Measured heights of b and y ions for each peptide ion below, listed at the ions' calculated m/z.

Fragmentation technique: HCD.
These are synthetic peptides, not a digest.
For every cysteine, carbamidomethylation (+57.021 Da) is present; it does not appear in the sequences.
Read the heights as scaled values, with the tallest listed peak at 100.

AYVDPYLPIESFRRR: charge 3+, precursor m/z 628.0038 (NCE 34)
-----
175.119=18 y1;
235.108=39 b2;
331.220=1 y2;
334.176=3 b3;
361.214=2 y5^2;
425.736=1 y6^2;
449.203=2 b4;
482.278=1 y7^2;
530.804=18 y8^2;
587.346=10 y9^2;
668.878=9 y10^2;
717.404=100 y11^2;
721.422=1 y5;
774.918=13 y12^2;
824.452=8 y13^2;
905.984=1 y14^2;
1060.601=1 y8
-----

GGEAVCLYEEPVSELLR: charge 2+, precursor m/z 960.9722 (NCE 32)
-----
115.050=8 b2;
175.119=15 y1;
244.093=33 b3;
288.203=5 y2;
315.130=61 b4;
401.287=11 y3;
414.198=17 b5;
530.330=2 y4;
574.229=6 b6;
617.362=11 y5;
687.313=6 b7;
716.430=2 y6;
813.483=92 y7;
850.376=4 b8;
942.525=46 y8;
979.419=1 b9;
1071.568=65 y9;
1234.631=100 y10;
1347.715=46 y11;
1507.746=79 y12;
1606.815=10 y13
-----

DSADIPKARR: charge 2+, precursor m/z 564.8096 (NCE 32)
-----
175.119=19 y1;
203.066=9 b2;
274.103=3 b3;
314.206=30 y5^2;
370.748=100 y6^2;
389.130=26 b4;
507.296=60 y9^2;
530.352=3 y4;
627.405=27 y5;
954.500=8 b9
-----

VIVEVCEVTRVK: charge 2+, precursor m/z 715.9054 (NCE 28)
-----
147.113=36 y1;
213.160=76 b2;
246.181=21 y2;
312.228=12 b3;
402.282=8 y3;
441.271=38 b4;
495.774=13 y8^2;
503.330=10 y4;
560.295=23 y9^2;
602.398=8 y5;
609.829=100 y10^2;
666.371=30 y11^2;
731.441=9 y6;
891.472=62 y7;
990.540=38 y8;
1119.583=58 y9;
1185.630=8 b10;
1218.651=59 y10
-----

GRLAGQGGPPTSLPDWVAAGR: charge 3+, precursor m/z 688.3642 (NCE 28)
-----
175.119=3 y1;
232.140=3 y2;
303.178=5 y3;
374.215=16 y4;
436.225=39 y8^2;
473.283=9 y5;
492.767=3 y9^2;
496.767=5 b11^2;
540.283=12 b12^2;
583.331=4 b6;
596.825=6 b13^2;
635.333=2 y12^2;
659.362=14 y6;
774.389=8 y7;
795.905=2 b16^2;
871.442=100 y8;
984.526=6 y9;
1071.558=7 y10;
1079.559=6 b12;
1192.643=17 b13
-----

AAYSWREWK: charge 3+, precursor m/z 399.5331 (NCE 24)
-----
143.081=13 b2;
147.113=5 y1;
306.145=1 b3;
333.192=12 y2;
402.711=4 y5^2;
446.227=22 y6^2;
462.235=1 y3;
527.759=100 y7^2;
563.277=45 y8^2;
618.336=2 y4;
804.415=6 y5;
891.447=13 y6
-----

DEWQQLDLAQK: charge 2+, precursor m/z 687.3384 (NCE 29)
-----
147.113=12 y1;
245.077=4 b2;
275.171=4 y2;
346.208=4 y3;
431.156=5 b3;
459.293=4 y4;
565.304=2 y9^2;
574.320=5 y5;
687.404=100 y6;
815.462=12 y7;
943.521=6 y8;
1129.600=3 y9;
1227.564=1 b10
-----

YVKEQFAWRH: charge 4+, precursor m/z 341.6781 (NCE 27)
-----
156.077=100 y1;
249.632=7 y3^2;
263.139=2 b2;
285.151=24 y4^2;
312.178=20 y2;
358.685=9 y5^2;
367.858=21 y8^3;
400.881=26 y9^3;
422.714=3 y6^2;
487.236=13 y7^2;
498.257=67 y3;
551.283=52 y8^2;
569.294=49 y4;
716.363=28 y5;
844.421=7 y6;
973.464=8 y7
-----

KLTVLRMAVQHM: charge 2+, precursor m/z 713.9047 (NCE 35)
-----
150.058=4 y1;
242.186=13 b2;
287.117=100 y2;
343.234=4 b3;
415.176=8 y3;
442.302=3 b4;
457.286=4 b8^2;
506.820=6 b9^2;
514.244=5 y4;
555.386=2 b5;
570.850=15 b10^2;
593.315=10 y10^2;
639.379=26 b11^2;
649.857=5 y11^2;
711.488=6 b6;
716.322=4 y6;
842.528=3 b7;
872.423=6 y7;
913.565=11 b8;
985.507=6 y8;
1012.634=27 b9;
1084.575=8 y9;
1140.692=61 b10;
1185.623=22 y10;
1298.707=9 y11
-----

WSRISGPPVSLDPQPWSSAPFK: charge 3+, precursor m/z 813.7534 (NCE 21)
-----
147.113=7 y1;
391.234=19 y3;
392.709=5 b7^2;
441.235=13 b8^2;
460.237=31 y8^2;
490.769=18 b9^2;
534.285=21 b10^2;
549.303=4 y5;
572.793=100 y10^2;
590.827=12 b11^2;
630.306=16 y11^2;
636.335=6 y6;
648.341=99 b12^2;
687.357=11 b6;
730.364=5 y13^2;
760.896=32 b14^2;
784.410=7 b7;
876.951=6 y16^2;
902.462=5 b16^2;
919.467=66 y8;
980.531=22 b9;
1047.526=6 y9;
1067.563=7 b10;
1144.579=57 y10;
1180.647=7 b11;
1259.605=17 y11;
1295.674=40 b12
-----

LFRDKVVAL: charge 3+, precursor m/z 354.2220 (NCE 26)
-----
132.102=100 y1;
203.139=29 y2;
380.229=24 b6^2;
429.763=20 b7^2;
465.282=21 b8^2;
474.287=51 y8^2;
532.288=10 b4;
660.383=13 b5;
759.451=23 b6
-----

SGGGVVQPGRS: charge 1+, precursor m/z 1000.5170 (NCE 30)
-----
259.104=7 b4;
358.172=35 b5;
416.225=38 y4;
457.241=27 b6;
544.284=11 y5;
585.299=32 b7;
643.352=4 y6;
682.352=3 b8;
739.373=3 b9;
895.474=50 b10;
913.485=100 y10
-----

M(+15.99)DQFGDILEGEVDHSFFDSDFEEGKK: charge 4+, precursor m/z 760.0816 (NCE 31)
-----
147.113=17 y1;
263.070=30 b2;
275.208=4 y2;
332.229=16 y3;
369.195=14 y6^2;
391.128=49 b3;
426.709=4 y7^2;
461.272=15 y4;
470.225=16 y8^2;
527.738=8 y9^2;
538.197=20 b4;
590.314=21 y5;
595.218=6 b5;
639.283=5 y16^3;
658.290=11 y17^3;
701.304=7 y18^3;
710.245=62 b6;
718.322=2 y12^2;
737.383=24 y6;
738.999=11 y19^3;
776.694=3 y20^3;
786.852=20 y13^2;
823.329=57 b7;
834.043=5 y22^3;
844.365=15 y14^2;
852.410=11 y7;
883.066=7 y23^3;
893.900=20 y15^2;
936.413=9 b8;
939.442=23 y8;
958.421=13 y16^2;
986.932=100 y17^2;
1051.453=87 y18^2;
1054.469=15 y9;
1107.995=44 y19^2;
1164.537=3 y20^2;
1201.537=11 y10;
1222.050=3 y21^2;
1250.561=5 y22^2;
1348.606=7 y11;
1435.638=10 y12
-----

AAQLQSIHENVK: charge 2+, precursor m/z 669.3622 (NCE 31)
-----
143.081=21 b2;
147.113=48 y1;
271.140=100 b3;
360.224=14 y3;
384.224=38 b4;
489.267=33 y4;
512.283=17 b5;
598.325=37 y10^2;
626.326=53 y5;
826.442=72 y7;
954.500=90 y8;
1067.584=58 y9;
1191.612=26 b11
-----